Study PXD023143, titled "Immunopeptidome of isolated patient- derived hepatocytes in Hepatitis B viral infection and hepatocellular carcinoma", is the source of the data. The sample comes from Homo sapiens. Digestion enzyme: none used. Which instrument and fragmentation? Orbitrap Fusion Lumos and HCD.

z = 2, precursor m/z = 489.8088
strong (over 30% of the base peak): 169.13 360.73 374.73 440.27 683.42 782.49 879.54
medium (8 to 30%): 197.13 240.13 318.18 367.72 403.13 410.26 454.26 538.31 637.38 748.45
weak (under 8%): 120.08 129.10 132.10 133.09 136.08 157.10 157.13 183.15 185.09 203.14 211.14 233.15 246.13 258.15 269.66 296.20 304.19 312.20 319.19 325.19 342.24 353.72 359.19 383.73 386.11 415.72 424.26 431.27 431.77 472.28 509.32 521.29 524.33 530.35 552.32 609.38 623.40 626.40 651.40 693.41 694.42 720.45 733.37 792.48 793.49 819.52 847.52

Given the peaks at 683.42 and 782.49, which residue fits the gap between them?
Peak-to-peak difference 99.07; matches valine (V), residue mass 99.07.

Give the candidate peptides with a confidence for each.
VPVGRQPII
Certainty: confident

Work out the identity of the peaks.
440.27 y8 2+
782.49 y7
683.42 y6
879.54 y8
169.13 a2
197.13 b2
637.38 b6
538.31 int PVGRQ
367.72 b7 2+
129.10 int VG-CO
319.19 b6 2+
847.52 b8
132.10 y1
424.26 b8 2+
342.24 y3
183.15 int PI-CO
211.14 int PI
609.38 a6
431.77 y8-NH3 2+
626.40 y5
296.20 b3
819.52 a8
157.10 int VG
509.32 b5

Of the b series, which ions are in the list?
b2, b3, b5, b6, b7 and b8.

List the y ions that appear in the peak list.
y1, y3, y5, y6, y7 and y8.

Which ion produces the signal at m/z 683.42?
The annotation at m/z 683.42 is y6, which stands for the last 6 residues (GRQPII), charge 1+.